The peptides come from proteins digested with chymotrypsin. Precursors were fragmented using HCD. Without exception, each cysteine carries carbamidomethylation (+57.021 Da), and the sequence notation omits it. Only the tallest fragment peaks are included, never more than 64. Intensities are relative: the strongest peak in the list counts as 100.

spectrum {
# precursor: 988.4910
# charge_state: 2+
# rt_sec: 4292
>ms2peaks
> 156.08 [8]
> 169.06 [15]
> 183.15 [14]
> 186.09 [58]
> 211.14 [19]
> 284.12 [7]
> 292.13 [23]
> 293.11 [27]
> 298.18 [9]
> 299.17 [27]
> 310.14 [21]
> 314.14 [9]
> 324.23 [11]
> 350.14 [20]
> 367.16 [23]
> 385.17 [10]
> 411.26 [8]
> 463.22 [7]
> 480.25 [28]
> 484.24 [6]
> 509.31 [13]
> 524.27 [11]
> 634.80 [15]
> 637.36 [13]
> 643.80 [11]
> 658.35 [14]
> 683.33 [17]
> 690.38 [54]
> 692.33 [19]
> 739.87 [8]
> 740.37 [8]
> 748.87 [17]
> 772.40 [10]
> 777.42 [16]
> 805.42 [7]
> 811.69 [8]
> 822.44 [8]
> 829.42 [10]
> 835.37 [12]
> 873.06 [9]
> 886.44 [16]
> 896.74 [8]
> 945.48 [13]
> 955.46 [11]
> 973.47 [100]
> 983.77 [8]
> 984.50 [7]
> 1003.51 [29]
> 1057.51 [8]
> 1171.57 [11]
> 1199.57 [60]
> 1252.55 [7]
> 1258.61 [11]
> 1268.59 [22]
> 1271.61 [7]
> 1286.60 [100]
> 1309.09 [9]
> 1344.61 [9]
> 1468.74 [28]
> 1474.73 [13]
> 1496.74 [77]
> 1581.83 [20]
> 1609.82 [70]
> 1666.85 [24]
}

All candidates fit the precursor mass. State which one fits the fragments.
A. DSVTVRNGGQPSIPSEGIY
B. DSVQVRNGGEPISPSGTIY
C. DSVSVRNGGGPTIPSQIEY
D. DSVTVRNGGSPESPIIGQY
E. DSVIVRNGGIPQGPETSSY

Best fit: D

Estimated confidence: 0.99
What each peak is: 183.15 [internal PI-CO]; 186.09 [internal GQ]; 211.14 [internal PI]; 284.12 [b3-H2O]; 292.13 [y2-H2O]; 293.11 [y2-NH3]; 298.18 [internal SPI]; 299.17 [internal IGQ]; 310.14 [y2]; 314.14 [internal SPE]; 324.23 [internal PII]; 350.14 [y3-NH3]; 367.16 [y3]; 385.17 [b4-H2O]; 411.26 [internal SPII]; 463.22 [y4-NH3]; 480.25 [y4]; 484.24 [b5-H2O]; 509.31 [internal PIIGQ]; 524.27 [internal PESPI]; 634.80 [b13-H2O²⁺]; 637.36 [internal PESPII]; 643.80 [b13²⁺]; 658.35 [b6]; 683.33 [b14-H2O²⁺]; 690.38 [y6]; 692.33 [b14²⁺]; 739.87 [b15-H2O²⁺]; 740.37 [b15-NH3²⁺]; 748.87 [b15²⁺]; 772.40 [b7]; 777.42 [y7]; 805.42 [b16²⁺]; 829.42 [b8]; 886.44 [b9]; 945.48 [a10]; 955.46 [b10-H2O]; 973.47 [b10]; 1003.51 [y9]; 1171.57 [a12]; 1199.57 [b12]; 1258.61 [a13]; 1268.59 [b13-H2O]; 1286.60 [b13]; 1468.74 [a15]; 1474.73 [y14]; 1496.74 [b15]; 1581.83 [a16]; 1609.82 [b16]; 1666.85 [b17]